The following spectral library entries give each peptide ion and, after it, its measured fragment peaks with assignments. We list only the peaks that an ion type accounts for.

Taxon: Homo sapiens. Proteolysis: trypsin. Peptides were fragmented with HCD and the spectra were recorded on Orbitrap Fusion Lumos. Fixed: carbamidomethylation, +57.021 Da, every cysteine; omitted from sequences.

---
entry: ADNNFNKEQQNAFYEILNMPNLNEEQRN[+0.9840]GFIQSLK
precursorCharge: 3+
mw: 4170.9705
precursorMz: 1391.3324
mass: [293.113,347.229,415.158,440.182,475.288,562.227,588.372,659.244,679.295,687.806,761.342,792.463,898.883,907.392,907.490,915.397,916.386,933.408,935.973,944.483,1010.004,1061.467,1067.024,1123.565,1180.108,1189.528,1191.650,1244.627,1303.571,1320.691,1326.164,1329.312,1357.588,1374.609,1385.663,1399.688,1435.219,1449.736,1492.238,1504.654,1521.676,1547.755,1563.780,1611.773,1676.308,1690.769,1790.903,1813.781,1870.934,1887.958,1926.864]
RelativeIntensity: [11,21,10,10,18,19,9,8,8,16,8,100,11,19,19,11,13,27,12,93,34,23,29,31,14,19,13,12,14,11,14,8,9,23,28,13,9,10,8,10,18,10,21,13,8,18,9,12,18,89,11]
label: ["YE internal","y3","b4","FYE internal","y4","b5","y5","b6-NH3","b12-NH3(2+)","b12(2+)","b13(2+)","y7","b15-NH3(2+)","b15(2+)","y8","b8-H2O","b8-NH3","b8","y16-NH3(2+)","y16(2+)","y17(2+)","b9","y18(2+)","y19(2+)","y20(2+)","b10","y10","y21(2+)","b11","y11","y22(2+)","y33(3+)","b12-NH3","b12","precursor-NH3(3+)","y23(2+)","y24(2+)","y12","y25(2+)","b13-NH3","b13","y26-NH3(2+)","y13","y27-NH3(2+)","y28-NH3(2+)","b28(2+)","y15","b15","y16-NH3","y16","b16"]
Est. probability: 0.98

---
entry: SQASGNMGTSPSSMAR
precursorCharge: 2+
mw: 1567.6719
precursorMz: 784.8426
mass: [145.060,175.119,199.071,216.097,287.135,528.206,631.289,648.313,676.269,735.345,836.394,875.403,893.413,1024.452,1138.498,1195.515,1264.533,1265.534,1282.551,1353.586]
RelativeIntensity: [5,13,8,46,23,8,10,41,10,38,17,9,100,40,19,47,7,9,64,59]
label: ["SG internal","y1","b2-NH3","b2","b3","b6-NH3","y6-NH3","y6","b7","y7","y8","y9-H2O","y9","y10","y11","y12","y13-H2O","y13-NH3","y13","y14"]
Est. probability: 0.99